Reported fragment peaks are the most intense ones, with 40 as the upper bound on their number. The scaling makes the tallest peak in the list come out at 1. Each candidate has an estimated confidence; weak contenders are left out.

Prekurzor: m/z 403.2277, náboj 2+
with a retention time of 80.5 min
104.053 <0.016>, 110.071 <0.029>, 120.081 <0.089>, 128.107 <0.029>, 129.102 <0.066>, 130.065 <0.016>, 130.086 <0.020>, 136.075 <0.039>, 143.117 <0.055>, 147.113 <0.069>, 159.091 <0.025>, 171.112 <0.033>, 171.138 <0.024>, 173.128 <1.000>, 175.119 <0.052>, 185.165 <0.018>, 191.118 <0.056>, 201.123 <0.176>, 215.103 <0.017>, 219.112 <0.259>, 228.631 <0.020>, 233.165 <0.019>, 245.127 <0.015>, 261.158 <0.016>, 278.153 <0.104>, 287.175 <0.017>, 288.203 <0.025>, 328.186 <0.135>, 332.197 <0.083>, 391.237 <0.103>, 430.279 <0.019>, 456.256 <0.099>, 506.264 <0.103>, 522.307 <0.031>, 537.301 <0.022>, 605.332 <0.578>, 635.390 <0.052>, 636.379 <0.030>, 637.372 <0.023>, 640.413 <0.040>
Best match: SIVDLMK - high
Precursor error: -0.8 ppm; Matched intensity: 66%; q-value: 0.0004; Residues whose order the peaks leave open: S1-I2
Matched peaks:
147.113	y1+
278.153	y2+
391.237	y3+
506.264	y4+
605.332	y5+
201.123	b2+
129.102	y1-H2O+
130.086	y1-NH3+
173.128	a2+
215.103	internal VD
328.186	internal IVD
104.053	Imm-M

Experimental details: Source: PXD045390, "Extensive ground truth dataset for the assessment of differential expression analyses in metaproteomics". Digestion: trypsin. Instrument and fragmentation method: Orbitrap Exploris 480, HCD.